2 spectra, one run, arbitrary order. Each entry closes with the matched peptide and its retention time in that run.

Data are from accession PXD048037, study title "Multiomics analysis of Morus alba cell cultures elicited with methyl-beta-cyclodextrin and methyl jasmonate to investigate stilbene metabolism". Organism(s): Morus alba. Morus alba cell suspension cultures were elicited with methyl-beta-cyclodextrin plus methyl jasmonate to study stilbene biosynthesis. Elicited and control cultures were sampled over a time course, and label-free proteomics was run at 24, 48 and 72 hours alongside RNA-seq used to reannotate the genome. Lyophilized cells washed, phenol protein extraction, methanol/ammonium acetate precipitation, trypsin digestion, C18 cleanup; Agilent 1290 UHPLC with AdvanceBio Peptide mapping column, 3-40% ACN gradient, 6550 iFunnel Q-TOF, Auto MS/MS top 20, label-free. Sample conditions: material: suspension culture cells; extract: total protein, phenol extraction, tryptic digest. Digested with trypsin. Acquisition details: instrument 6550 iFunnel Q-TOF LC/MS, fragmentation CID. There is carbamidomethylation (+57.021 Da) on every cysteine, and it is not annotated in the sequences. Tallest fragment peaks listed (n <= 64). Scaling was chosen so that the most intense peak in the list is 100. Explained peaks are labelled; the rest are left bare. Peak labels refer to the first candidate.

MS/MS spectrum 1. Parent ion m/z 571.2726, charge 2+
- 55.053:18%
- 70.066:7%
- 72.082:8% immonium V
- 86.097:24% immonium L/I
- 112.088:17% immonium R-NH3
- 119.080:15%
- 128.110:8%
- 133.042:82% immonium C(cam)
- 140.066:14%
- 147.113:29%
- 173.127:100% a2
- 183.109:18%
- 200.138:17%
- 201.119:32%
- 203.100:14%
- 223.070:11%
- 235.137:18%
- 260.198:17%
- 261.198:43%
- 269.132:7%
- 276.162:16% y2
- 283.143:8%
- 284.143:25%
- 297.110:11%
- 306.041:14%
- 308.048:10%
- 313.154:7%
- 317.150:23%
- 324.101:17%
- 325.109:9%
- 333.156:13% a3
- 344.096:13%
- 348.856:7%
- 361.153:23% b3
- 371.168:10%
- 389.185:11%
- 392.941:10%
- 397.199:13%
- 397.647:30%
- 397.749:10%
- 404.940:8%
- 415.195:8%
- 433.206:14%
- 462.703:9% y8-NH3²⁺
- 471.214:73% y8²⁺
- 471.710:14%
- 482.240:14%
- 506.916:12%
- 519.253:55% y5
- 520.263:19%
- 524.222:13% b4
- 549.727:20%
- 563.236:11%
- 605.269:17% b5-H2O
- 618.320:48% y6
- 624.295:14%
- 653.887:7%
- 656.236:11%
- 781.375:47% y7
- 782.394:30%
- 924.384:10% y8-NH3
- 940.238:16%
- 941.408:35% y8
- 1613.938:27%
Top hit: SLCYVGGETR
Probability: 0.99
tR = 29.7 min

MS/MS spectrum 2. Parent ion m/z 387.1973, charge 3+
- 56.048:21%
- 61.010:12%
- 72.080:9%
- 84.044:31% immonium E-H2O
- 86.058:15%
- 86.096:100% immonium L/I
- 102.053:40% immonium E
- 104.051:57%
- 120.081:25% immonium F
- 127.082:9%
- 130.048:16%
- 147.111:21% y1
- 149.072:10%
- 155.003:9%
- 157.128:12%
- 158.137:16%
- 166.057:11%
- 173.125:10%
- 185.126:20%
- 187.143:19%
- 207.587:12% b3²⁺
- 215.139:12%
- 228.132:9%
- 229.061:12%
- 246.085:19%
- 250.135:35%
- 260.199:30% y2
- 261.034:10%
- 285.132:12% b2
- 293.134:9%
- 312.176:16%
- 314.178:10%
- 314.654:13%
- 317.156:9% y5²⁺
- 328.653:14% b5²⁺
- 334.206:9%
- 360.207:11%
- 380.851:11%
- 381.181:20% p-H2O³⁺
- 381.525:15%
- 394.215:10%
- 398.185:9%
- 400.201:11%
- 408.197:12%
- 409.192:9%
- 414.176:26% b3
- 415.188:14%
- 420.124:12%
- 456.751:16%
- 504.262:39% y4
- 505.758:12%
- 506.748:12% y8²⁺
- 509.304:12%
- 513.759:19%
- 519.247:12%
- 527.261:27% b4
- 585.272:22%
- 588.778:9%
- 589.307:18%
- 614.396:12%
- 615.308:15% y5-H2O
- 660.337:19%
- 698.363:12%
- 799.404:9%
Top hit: FHELEDEIK
Probability: 0.90
tR = 37.4 min